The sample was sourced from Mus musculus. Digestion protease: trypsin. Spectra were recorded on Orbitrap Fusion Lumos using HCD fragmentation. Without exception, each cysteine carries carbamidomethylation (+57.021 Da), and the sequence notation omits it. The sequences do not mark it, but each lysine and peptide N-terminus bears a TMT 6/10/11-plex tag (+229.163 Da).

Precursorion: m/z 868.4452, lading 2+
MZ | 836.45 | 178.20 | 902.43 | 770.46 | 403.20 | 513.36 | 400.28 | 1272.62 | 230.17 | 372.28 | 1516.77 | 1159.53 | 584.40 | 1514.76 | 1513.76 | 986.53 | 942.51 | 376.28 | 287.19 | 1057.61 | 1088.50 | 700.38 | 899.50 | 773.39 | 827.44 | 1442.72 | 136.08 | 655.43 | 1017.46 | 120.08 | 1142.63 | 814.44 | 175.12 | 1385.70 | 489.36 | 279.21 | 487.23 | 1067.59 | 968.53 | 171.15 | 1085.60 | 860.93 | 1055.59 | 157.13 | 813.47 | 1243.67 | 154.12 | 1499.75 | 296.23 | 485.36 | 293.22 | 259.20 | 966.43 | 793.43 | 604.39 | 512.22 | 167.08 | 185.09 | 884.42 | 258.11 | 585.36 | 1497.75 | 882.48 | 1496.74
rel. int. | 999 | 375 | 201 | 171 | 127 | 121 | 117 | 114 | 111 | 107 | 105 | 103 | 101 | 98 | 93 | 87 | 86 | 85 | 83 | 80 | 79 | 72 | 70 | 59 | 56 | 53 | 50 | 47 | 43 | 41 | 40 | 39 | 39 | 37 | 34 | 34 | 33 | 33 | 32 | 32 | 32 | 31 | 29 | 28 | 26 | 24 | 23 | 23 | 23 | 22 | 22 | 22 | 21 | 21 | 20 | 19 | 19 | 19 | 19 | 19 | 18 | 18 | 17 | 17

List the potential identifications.
GILAADESVGTM[Oxidation]GNR (prob. 99%)

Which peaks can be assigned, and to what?
175.12	y1
230.17	whole tag
258.11	internal AAD
259.20	a1
287.19	b1
372.28	a2
400.28	b2
485.36	a3
513.36	b3
584.40	b4
655.43	b5
770.46	b6
773.39	y8-CH4SO
836.45	p-CH4SO++
899.50	b7
902.43	y9-CH4SO
966.43	y9
968.53	b8-H2O
986.53	b8
1017.46	y10-CH4SO
1057.61	a9
1067.59	b9-H2O
1085.60	b9
1088.50	y11-CH4SO
1142.63	b10
1159.53	y12-CH4SO
1243.67	b11
1272.62	y13-CH4SO
1385.70	y14-CH4SO
Another precursor seems to contribute: QVQDLELPSVEVDPCGDAQAAAEGAVLGLYEYDDLK (5+), giving y1 376.28, y2 489.36, b3 585.36, y3 604.39, b4 700.38, b5 813.47, y5 882.48, b6 942.51, b7 1055.59